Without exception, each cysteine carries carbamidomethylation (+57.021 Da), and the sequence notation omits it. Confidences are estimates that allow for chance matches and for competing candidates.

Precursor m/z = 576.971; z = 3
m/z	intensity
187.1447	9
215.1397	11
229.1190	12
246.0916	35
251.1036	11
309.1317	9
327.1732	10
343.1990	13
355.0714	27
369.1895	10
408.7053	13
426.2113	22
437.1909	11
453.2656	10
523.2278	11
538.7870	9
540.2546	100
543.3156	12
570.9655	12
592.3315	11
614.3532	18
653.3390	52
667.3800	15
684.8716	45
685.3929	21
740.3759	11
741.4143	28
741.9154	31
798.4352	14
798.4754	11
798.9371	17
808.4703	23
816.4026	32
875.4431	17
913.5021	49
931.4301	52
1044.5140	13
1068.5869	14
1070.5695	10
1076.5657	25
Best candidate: none found

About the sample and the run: The biological material was derived from Escherichia coli. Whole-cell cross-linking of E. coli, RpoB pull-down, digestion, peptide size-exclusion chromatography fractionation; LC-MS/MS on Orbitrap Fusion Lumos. Sample conditions: fraction: peptide SEC fraction 10. enzyme=trypsin. Acquisition details: instrument Orbitrap Fusion Lumos, fragmentation HCD.